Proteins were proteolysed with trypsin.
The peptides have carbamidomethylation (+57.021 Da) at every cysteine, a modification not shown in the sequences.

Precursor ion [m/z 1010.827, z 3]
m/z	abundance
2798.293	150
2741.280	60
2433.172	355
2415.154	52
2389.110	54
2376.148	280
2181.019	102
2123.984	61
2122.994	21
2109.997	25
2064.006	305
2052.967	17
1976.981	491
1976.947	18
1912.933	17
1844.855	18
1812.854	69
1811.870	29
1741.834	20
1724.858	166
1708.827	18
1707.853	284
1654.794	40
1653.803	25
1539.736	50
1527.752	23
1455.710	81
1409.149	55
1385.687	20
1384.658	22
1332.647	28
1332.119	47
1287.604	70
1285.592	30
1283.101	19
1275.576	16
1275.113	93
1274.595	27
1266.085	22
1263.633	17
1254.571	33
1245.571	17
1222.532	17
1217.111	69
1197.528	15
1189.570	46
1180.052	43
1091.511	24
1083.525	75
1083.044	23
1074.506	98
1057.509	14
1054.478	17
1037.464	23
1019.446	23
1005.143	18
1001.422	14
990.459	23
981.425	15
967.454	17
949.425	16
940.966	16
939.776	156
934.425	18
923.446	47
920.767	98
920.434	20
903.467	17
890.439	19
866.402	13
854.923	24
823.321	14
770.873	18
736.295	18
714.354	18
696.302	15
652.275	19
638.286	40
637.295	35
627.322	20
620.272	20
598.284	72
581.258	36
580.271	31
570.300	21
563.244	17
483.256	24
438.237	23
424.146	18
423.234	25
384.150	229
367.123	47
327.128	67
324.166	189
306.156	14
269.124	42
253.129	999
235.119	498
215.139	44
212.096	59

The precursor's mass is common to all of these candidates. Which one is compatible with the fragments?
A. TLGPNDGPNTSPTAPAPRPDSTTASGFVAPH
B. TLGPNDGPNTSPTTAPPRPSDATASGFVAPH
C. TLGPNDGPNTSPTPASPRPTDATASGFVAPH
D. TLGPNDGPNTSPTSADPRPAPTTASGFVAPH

A.

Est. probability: 99%
What each peak is: b2 = 215.139, y2-18 = 235.119, y2 = 253.129, int(GPN) = 269.124, y3-18 = 306.156, y3 = 324.166, int(PND) = 327.128, int(GPND) = 384.150, y4 = 423.234, int(PTAPA) = 438.237, b5 = 483.256, y5 = 570.300, b6-18 = 580.271, b6-17 = 581.258, b6 = 598.284, y6 = 627.322, b7-18 = 637.295, b7-17 = 638.286, y7 = 714.354, b9 = 866.402, y28^3 = 920.434, b10-18 = 949.425, b10 = 967.454, precursor-17^3 = 1005.143, b11-17 = 1037.464, b11 = 1054.478, y11 = 1074.506, y22^2 = 1083.044, y24-17^2 = 1180.052, y25^2 = 1217.111, y26-17^2 = 1266.085, y26^2 = 1274.595, y15 = 1539.736, y17 = 1707.853, y20 = 1976.981, y21 = 2064.006, y24 = 2376.148, y25-18 = 2415.154, y25 = 2433.172, y28-18 = 2741.280, y29-18 = 2798.293